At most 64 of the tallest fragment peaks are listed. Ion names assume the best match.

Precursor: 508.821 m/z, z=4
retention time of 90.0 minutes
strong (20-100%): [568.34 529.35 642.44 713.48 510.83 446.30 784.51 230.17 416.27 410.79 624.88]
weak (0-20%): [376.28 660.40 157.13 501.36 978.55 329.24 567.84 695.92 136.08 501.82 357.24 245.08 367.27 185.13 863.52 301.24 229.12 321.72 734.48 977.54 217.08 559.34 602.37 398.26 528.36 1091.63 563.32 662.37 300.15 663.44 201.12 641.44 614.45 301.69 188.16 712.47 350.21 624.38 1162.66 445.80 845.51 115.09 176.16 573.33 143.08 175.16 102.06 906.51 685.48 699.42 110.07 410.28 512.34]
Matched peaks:
ion	m/z
y6++	568.34
b3+	529.35
b4+	642.44
b5+	713.48
y5++	510.83
y4++	446.30
b6+	784.51
whole tag	230.17
b2+	416.27
y3++	410.79
y7++	624.88
y1+	376.28
y8++	660.40
internal-LA-CO	157.13
a3+	501.36
b1+	329.24
y9++	695.92
y5-H2O++	501.82
internal-DE	245.08
y2++	367.27
internal-LA	185.13
a1+	301.24
internal-ID	229.12
internal-DE-CO	217.08
y6-H2O++	559.34
b2-H2O+	398.26
internal-AID	300.15
internal-SI	201.12
a4+	614.45
internal-AA-CO	115.09
internal-AA	143.08
immonium E	102.06
a5+	685.48
Top candidate: (tmt)-VSILAAIDEASK(tmt)K(tmt) - confident, 99%
Modifications: a TMT 6/10/11-plex tag on the N-terminus, a TMT 6/10/11-plex tag on K12 and a TMT 6/10/11-plex tag on K13; Calculated monoisotopic mass: 2031.2548 Da; Intensity explained: 84%; Bond coverage: 12 of 12; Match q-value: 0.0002; Species: Bos taurus; Neutral mass: 2031.255 Da

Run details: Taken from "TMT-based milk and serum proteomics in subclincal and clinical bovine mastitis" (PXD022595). Organism: Bos taurus. Experimental condition: material: serum. Proteolysis: trypsin. The instrument was Q Exactive.